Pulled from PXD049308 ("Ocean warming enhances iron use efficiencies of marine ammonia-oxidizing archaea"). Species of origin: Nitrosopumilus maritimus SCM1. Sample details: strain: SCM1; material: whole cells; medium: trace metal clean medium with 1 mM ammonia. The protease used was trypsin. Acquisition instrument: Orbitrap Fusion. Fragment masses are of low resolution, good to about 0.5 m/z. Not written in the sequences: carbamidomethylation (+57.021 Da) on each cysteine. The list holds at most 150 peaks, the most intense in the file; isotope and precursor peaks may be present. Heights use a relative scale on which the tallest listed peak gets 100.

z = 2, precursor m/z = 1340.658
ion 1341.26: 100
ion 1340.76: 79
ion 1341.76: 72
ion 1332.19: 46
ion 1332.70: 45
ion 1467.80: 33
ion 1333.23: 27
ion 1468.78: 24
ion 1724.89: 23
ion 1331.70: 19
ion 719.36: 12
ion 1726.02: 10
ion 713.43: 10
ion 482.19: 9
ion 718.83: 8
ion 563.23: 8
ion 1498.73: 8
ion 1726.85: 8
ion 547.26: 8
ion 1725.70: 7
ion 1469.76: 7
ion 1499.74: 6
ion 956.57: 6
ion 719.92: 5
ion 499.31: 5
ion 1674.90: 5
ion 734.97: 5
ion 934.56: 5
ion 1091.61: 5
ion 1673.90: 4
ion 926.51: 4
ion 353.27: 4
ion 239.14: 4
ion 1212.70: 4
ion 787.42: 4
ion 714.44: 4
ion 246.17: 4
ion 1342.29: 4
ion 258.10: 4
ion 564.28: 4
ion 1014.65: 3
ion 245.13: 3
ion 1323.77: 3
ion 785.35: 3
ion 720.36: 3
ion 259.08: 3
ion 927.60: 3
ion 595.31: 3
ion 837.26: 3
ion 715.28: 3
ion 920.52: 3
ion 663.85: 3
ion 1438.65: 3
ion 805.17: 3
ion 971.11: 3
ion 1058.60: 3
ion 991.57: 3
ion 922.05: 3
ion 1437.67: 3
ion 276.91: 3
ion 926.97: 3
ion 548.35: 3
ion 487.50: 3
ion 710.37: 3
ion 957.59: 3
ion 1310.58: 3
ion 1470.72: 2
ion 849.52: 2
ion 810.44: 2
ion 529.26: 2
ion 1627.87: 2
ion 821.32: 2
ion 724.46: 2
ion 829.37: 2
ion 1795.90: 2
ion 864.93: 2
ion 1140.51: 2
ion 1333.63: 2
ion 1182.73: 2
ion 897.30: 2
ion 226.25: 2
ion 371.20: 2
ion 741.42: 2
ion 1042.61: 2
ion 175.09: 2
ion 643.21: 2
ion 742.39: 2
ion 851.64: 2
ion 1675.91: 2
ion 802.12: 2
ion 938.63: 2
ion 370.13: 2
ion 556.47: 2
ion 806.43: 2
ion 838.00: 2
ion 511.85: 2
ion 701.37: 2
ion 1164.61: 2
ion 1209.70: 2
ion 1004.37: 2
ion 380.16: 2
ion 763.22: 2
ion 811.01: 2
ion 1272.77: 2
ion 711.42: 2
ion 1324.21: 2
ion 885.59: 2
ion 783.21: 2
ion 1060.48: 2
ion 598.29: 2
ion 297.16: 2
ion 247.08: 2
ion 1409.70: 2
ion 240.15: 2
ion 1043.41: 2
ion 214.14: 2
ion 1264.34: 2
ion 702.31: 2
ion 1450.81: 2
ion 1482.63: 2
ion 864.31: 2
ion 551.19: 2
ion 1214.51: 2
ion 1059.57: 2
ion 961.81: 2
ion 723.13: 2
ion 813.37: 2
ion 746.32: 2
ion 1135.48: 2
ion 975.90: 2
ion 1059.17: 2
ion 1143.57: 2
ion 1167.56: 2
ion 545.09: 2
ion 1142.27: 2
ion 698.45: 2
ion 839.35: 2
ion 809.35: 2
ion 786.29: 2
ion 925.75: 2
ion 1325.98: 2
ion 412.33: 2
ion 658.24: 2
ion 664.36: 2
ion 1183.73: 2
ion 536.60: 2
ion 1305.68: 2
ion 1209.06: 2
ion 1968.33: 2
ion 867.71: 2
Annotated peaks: 175.09: y(1) +R, 246.17: y(2) +A, 713.43: y(6), 885.59: y(8) +AT, 1014.65: y(9) +E, 1143.57: y(10) +E, 1498.73: y(13) +PEE, 1627.87: y(14) +E, 1724.89: y(15) +P, 1091.61: y(19)^2, 499.31: b(4), 741.42: b(6) +LE, 956.57: b(8) +SK, 1182.73: b(10) +PE, 1795.90: b(15), 353.27: b(3)-NH3, 482.19: b(4)-NH3, 595.31: b(5)-NH3, 724.46: b(6)-NH3, 810.44: b(7)-H2O, 938.63: b(8)-H2O, 1164.61: b(10)-H2O, 214.14: a(2), 1331.70: precursor-H2O^2, 714.44: y(6) isotope, 957.59: b(8) isotope, 1183.73: b(10) isotope, 1499.74: y(13) isotope, 1725.70: y(15) isotope
Suggested sequence: QIQELESKPEPEEEEATPEQLAR - 0.99
PTMs: none; Elemental formula: C113H182N30O45; Monoisotopic mass: 2679.2875 Da; Matched intensity: 16%; Bond coverage: 11 of 22